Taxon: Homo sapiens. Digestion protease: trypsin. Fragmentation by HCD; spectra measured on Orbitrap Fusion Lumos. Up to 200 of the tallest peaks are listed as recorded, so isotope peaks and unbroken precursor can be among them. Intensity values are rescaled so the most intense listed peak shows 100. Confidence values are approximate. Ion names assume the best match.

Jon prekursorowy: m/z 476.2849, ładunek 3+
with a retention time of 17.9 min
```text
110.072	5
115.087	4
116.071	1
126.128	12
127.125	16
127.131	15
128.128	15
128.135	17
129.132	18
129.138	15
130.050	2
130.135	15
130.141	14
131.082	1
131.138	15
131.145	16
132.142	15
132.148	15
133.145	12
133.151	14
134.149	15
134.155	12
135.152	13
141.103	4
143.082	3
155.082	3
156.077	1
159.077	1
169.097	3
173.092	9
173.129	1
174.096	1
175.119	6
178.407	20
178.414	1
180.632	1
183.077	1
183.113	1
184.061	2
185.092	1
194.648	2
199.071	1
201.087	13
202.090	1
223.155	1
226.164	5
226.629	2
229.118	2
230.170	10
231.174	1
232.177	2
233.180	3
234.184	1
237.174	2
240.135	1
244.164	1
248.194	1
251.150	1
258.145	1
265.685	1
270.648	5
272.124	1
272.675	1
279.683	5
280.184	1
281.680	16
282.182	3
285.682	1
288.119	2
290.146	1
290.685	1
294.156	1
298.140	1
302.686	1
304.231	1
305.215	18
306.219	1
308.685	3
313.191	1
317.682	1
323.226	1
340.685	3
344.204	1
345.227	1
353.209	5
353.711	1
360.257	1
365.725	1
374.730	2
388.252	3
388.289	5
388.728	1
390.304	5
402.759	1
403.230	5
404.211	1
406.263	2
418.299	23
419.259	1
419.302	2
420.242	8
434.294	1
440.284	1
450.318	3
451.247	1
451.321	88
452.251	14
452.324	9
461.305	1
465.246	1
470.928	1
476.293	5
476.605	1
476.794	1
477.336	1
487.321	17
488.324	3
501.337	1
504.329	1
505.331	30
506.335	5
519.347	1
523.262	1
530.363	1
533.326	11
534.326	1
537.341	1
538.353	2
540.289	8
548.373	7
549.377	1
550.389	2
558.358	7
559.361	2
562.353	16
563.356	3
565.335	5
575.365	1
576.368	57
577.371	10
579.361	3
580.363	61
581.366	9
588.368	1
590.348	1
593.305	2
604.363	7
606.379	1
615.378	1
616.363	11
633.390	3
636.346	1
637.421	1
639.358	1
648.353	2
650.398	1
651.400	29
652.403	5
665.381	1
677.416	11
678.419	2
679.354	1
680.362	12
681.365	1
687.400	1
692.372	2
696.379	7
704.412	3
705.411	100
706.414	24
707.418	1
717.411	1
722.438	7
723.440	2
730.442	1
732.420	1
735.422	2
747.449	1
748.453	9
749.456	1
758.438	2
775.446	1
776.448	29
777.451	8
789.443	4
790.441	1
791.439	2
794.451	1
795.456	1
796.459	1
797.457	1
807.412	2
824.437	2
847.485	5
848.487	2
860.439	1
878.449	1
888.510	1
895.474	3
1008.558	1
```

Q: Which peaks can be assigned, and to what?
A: 451.32 (y1 +K[TMTpro]), 226.16 (y1 2+), 580.36 (y2 +E), 290.69 (y2 2+), 651.40 (y3 +A), 722.44 (y4 +A), 418.30 (b1 +[TMTpro]-L), 505.33 (b2 +S), 576.37 (b3 +A), 705.41 (b4 +E), 776.45 (b5 +A), 847.49 (b6 +A), 434.29 (y1-NH3), 562.35 (y2-H2O), 281.68 (y2-H2O 2+), 633.39 (y3-H2O), 353.21 (y4-NH3 2+), 487.32 (b2-H2O), 558.36 (b3-H2O), 687.40 (b4-H2O), 758.44 (b5-H2O), 390.30 (a1), 548.37 (a3), 677.42 (a4), 748.45 (a5), 115.09 (internal AA-CO), 131.08 (internal SA-CO), 143.08 (internal AA), 159.08 (internal SA), 173.09 (internal AE-CO), 183.08 (internal AE-H2O), 201.09 (internal AE), 272.12 (internal AEA), 288.12 (internal SAE), 305.22 (whole tag), 126.13 (tag reporter), 127.13 (tag reporter), 127.13 (tag reporter), 128.13 (tag reporter), 128.14 (tag reporter), 129.13 (tag reporter), 129.14 (tag reporter), 130.14 (tag reporter), 130.14 (tag reporter), 131.14 (tag reporter), 131.15 (tag reporter), 132.14 (tag reporter), 132.15 (tag reporter), 133.15 (tag reporter), 133.15 (tag reporter), 134.15 (tag reporter), 134.16 (tag reporter), 135.15 (tag reporter), 174.10 (internal AE-CO iso1), 202.09 (internal AE iso1), 282.18 (y2-H2O 2+ iso1), 306.22 (whole tag iso1), 353.71 (y4-NH3 2+ iso1), 419.30 (b1 iso1), 452.32 (y1 iso1), 488.32 (b2-H2O iso1), 506.34 (b2 iso1), 549.38 (a3 iso1), 559.36 (b3-H2O iso1), 563.36 (y2-H2O iso1), 577.37 (b3 iso1), 581.37 (y2 iso1), 652.40 (y3 iso1), 678.42 (a4 iso1), 706.41 (b4 iso1), 707.42 (b4 iso2), 723.44 (y4 iso1), 749.46 (a5 iso1), 777.45 (b5 iso1), 848.49 (b6 iso1)

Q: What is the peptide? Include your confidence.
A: [TMTpro]-LSAEAAEK[TMTpro]
Est. probability: 99%
Lower-ranked matches: nothing close